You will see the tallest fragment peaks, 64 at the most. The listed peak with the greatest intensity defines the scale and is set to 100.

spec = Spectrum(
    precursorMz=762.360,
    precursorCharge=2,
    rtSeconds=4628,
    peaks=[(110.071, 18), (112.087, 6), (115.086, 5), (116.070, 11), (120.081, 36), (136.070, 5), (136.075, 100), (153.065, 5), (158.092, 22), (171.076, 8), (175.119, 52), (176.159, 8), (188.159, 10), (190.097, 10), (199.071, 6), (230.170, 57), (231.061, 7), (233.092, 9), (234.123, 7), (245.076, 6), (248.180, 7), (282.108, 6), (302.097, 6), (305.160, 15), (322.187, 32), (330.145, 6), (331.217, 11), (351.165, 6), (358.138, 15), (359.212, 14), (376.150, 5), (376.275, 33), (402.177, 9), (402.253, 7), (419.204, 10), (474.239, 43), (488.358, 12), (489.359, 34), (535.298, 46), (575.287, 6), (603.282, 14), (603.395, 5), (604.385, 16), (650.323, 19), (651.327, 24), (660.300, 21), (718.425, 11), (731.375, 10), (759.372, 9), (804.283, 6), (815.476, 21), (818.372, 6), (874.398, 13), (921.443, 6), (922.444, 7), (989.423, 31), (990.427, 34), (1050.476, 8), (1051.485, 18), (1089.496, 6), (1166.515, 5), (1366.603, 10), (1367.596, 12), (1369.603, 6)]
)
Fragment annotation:
mz,ion
175.119,y1
322.187,y2
535.298,y4
650.323,y5
921.443,y8
1050.476,y9
359.212,b1
474.239,b2
603.282,b3
660.300,b4
759.372,b5
874.398,b6
989.423,b7
158.092,y1-NH3
305.160,y2-NH3
419.204,y3-NH3
331.217,a1
575.287,a3
731.375,a5
302.097,int DEG
112.087,immonium R-NH3
120.081,immonium F
230.170,intact tag
990.427,b7 M+1
First choice: [+229.1629]-EDEGVDDVNFR
Match confidence: secure
Alternatives: -
Modifications: a TMT 6/10/11-plex tag on the N-terminus; Bonds covered: 9 of 10; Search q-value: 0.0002; Protein match: Methyl-CpG-binding domain protein 4 (MBD4, O95243); Residues: 216-226; Taxon: Homo sapiens; Precursor neutral mass: 1522.705 Da

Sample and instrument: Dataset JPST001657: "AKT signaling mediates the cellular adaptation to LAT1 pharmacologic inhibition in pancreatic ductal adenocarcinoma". The biological source of the sample is Homo sapiens. The study asks how pancreatic cancer cells adapt to pharmacologic inhibition of the amino acid transporter LAT1. MIA PaCa-2 cells were treated with the LAT1 inhibitor JPH203, and a second experiment combined it with the AKT inhibitor MK-2206. Each experiment is one TMT-multiplexed set: the phosphoproteomics set was enriched by IMAC and run as several fractions, and the combination set was run as two runs. Experimental condition: strain: MIA PaCa-2; material: cells. Proteolysis was carried out with trypsin. The mass spectrometer used for acquisition was Q Exactive.